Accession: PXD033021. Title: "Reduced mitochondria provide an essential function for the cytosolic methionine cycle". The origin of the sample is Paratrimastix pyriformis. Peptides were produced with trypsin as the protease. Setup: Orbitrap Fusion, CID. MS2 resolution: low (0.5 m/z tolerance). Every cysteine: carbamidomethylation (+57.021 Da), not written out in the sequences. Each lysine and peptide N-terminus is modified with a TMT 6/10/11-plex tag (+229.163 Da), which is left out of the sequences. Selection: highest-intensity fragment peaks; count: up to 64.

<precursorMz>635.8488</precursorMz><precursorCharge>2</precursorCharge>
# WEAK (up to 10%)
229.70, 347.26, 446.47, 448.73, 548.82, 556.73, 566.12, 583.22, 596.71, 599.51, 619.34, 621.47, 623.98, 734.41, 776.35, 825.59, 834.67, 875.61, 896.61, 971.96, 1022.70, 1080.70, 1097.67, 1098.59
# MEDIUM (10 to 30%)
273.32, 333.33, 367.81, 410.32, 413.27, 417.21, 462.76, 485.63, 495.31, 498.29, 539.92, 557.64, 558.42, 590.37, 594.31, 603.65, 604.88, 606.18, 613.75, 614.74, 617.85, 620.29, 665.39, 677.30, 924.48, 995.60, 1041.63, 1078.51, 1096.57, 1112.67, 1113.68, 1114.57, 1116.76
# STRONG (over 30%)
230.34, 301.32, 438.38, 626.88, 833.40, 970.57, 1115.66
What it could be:
* AHGVACVATR (prob. 99%)
Elemental formula: C50[13C]4H92N17[15N]O15S | Calculated mass: 1269.6815 Da | Precursor mass error: +1.2 ppm | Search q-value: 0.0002 | Protein: Conserved oligomeric Golgi complex subunit 1 (COG1) (PAPYR_441, A0ABQ8V0K5) | Residues: 920-929 | Organism: Paratrimastix pyriformis
Assigned peaks: a1 at 273.32 | b1 at 301.32 | b5 2+ at 333.33 | y3 at 347.26 | a2 at 410.32 | y8 2+ at 417.21 | b2 at 438.38 | y4 at 446.47 | b3 at 495.31 | b9 2+ at 548.82 | b4 at 594.31 | y5 at 606.18 | precursor-H2O 2+ at 626.88 | b5 at 665.39 | y6 at 677.30 | y7 at 776.35 | b6 at 825.59 | y8 at 833.40 | a7 at 896.61 | b7 at 924.48 | y9 at 970.57 | b8 at 995.60 | b9-H2O at 1078.51 | b9 at 1096.57 | b9 M+1 at 1097.67